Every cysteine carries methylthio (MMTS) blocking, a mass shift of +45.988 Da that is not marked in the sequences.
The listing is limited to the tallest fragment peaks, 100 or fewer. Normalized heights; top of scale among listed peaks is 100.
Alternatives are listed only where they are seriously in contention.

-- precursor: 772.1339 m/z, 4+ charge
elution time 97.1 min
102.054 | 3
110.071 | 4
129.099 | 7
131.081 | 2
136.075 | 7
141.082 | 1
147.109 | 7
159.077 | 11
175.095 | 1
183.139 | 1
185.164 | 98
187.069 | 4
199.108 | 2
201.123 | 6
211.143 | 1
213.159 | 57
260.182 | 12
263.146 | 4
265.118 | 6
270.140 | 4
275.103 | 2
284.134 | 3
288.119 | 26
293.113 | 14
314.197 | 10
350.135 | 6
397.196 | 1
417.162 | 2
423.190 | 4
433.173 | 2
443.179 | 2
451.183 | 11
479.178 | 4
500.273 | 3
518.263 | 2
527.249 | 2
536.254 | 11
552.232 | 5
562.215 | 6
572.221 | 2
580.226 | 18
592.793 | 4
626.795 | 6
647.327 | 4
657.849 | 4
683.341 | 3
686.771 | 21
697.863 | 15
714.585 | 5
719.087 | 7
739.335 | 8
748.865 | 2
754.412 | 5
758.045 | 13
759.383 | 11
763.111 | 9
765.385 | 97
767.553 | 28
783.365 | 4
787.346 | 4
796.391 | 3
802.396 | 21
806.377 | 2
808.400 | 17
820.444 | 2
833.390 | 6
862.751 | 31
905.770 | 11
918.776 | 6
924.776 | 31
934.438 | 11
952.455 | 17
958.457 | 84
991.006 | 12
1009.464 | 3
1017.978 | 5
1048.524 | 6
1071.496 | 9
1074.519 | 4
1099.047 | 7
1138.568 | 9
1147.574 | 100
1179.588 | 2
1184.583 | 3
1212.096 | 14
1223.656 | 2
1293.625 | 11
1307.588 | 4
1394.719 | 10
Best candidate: IVTGEYEPTDEESKLPIIHTADEEELK 99%
Modifications: none
Molecular formula: C135H213N31O51
Calculated mass: 3084.5027 Da
Precursor mass error: +1.2 ppm
Explained intensity: 73%
Cleavages seen: 16 of 26
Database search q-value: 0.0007
From protein: Nucleosome assembly protein 1-like 1 (HPBE_LOCUS6698, A0A183FIH4)
Position in protein: 78-104
Neutral mass: 3084.506 Da
Order not fixed by the main ion series: I1-V2, E11-K14, P16-I17, A21-D22, E23-K27
Fragment assignments: 102.054 [E immonium], 110.071 [H immonium], 131.081 [int. TG-CO], 136.075 [Y immonium], 159.077 [int. TG], 185.164 [a2], 187.069 [int. GE], 199.108 [int. PT], 201.123 [int. VT], 211.143 [int. LP], 213.159 [b2], 265.118 [int. EY-CO], 275.103 [int. EY-H2O], 288.119 [int. TGE], 293.113 [int. EY], 350.135 [int. GEY], 417.162 [int. TADE], 443.179 [int. EPTD], 451.183 [int. TGEY], 479.178 [int. GEYE], 500.273 [b5], 527.249 [y9-H2O++], 536.254 [y9++], 572.221 [int. PTDEE], 592.793 [y10++], 647.327 [y5], 697.863 [y12++], 754.412 [y13++], 765.385 [y20+++], 808.400 [y21+++], 833.390 [y7], 862.751 [y22+++], 905.770 [y23+++], 924.776 [y24+++], 934.438 [y8], 958.457 [y25+++], 991.006 [y17++], 1048.524 [y18++], 1071.496 [y9], 1099.047 [y19++], 1138.568 [y20-H2O++], 1147.574 [y20++], 1184.583 [y10], 1212.096 [y21++], 1293.625 [y22++], 1394.719 [y12]

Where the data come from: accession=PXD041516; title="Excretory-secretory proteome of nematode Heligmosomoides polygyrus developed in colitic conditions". The specimen is from Heligmosomoides polygyrus bakeri. Experimental condition: material: excretory-secretory products; time: L4 stage (6 days post infection). Proteolytic enzyme: trypsin. Instrument | LTQ Orbitrap Elite.